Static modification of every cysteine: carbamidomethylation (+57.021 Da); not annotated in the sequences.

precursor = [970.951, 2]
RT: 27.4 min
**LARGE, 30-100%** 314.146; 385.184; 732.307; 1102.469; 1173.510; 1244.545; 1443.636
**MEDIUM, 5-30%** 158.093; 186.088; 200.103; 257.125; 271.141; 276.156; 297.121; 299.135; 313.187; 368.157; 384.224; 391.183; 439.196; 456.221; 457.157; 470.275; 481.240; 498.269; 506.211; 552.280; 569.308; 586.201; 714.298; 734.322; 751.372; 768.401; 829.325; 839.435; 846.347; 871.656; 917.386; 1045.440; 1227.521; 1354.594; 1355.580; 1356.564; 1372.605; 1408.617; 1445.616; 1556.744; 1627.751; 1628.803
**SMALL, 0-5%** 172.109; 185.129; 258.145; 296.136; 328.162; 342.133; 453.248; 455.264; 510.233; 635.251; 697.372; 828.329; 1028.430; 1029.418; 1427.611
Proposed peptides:
1) NAQAIAQAAGQANPEDDEK (secure)
Modifications: none; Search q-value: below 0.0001; From protein: non-specific serine/threonine protein kinase (FUG_LOCUS55333, A0A2H3G1G2); Protein positions: 301-319; Protein's organism: Gibberella zeae
Interpreted peaks:
158.093 → a2+
172.109 → internal AQ-CO
185.129 → internal AI
186.088 → b2+
200.103 → internal AQ
257.125 → internal AGQ
258.145 → y2-H2O+
271.141 → internal AQA
276.156 → y2+
296.136 → b3-H2O+
297.121 → b3-NH3+
313.187 → internal QAI
314.146 → b3+
328.162 → internal QAAG
342.133 → internal PED
368.157 → b4-NH3+
384.224 → internal AQAI
385.184 → b4+
391.183 → y3+
457.157 → internal PEDD
470.275 → a5+
481.240 → b5-NH3+
498.269 → b5+
506.211 → y4+
552.280 → b6-NH3+
569.308 → b6+
586.201 → internal PEDDE
635.251 → y5+
714.298 → y6-H2O+
732.307 → y6+
751.372 → b8-NH3+
768.401 → b8+
829.325 → y7-NH3+
839.435 → b9+
846.347 → y7+
917.386 → y8+
1045.440 → y9+
1102.469 → y10+
1173.510 → y11+
1227.521 → y12-NH3+
1244.545 → y12+
1354.594 → y13-H2O+
1355.580 → y13-NH3+
1372.605 → y13+
1443.636 → y14+
1627.751 → y16+

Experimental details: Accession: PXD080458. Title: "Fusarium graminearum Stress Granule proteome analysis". Source species: Fusarium graminearum. Conditions of this sample: extract: stress granule-enriched fraction. For digestion, trypsin was used. The peptides were measured on Q Exactive.